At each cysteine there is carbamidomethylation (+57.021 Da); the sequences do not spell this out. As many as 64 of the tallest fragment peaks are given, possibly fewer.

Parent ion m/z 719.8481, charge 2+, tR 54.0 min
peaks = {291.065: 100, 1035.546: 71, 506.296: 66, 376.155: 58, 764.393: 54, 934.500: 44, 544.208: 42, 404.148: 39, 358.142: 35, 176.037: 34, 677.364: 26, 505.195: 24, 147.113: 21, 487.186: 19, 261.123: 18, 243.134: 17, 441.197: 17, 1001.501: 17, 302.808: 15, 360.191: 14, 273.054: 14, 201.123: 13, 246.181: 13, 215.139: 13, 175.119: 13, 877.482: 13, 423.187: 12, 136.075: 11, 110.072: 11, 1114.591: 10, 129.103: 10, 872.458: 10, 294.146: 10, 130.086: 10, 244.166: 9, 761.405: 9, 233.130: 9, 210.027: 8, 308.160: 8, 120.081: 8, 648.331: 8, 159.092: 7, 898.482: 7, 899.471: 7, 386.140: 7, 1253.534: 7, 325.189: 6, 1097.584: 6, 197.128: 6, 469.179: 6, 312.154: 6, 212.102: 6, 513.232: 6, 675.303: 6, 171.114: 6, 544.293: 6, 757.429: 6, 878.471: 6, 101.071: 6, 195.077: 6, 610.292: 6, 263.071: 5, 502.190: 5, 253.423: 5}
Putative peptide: (fo)-M(ox)DITGLSGNPYVK 90%
Modified residues: formylation on the N-terminus and oxidation on M1
Precursor error: +0.5 ppm
Matched intensity: 72%
Backbone bonds with an ion: 10 of 12
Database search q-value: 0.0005
Measured neutral mass: 1437.682 Da
Residues the ladder does not order: G8-N9, P10-Y11
Fragment annotation: y1-H2O at 129.10, y1-NH3 at 130.09, immonium Y at 136.08, y1 at 147.11, internal-GL at 171.11, b1 at 176.04, internal-IT-H2O at 197.13, internal-LS at 201.12, internal-NP at 212.10, internal-IT at 215.14, internal-PY-CO at 233.13, y2 at 246.18, internal-PY at 261.12, a2 at 263.07, b2-H2O at 273.05, b2 at 291.07, internal-PYV at 360.19, a3 at 376.16, b3-H2O at 386.14, b3 at 404.15, b4-CH4SO at 441.20, b4-H2O at 487.19, b4 at 505.20, y4 at 506.30, b5-H2O at 544.21, b6 at 675.30, y6 at 677.36, y7 at 764.39, y8 at 877.48, y9 at 934.50, y10 at 1035.55

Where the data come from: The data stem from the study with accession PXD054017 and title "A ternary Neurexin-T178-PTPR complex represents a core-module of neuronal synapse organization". The study covers Mus musculus and Rattus norvegicus. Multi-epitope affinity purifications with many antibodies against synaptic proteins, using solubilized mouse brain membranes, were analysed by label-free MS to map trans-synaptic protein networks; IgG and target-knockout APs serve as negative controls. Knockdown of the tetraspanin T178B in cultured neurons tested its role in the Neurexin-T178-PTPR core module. Sample conditions: genotype: T178B knockdown (shRNA); treatment: affinity purification with anti-PTPRS; method: Q Exactive HF-X, HCD top25. The digesting enzyme was trypsin.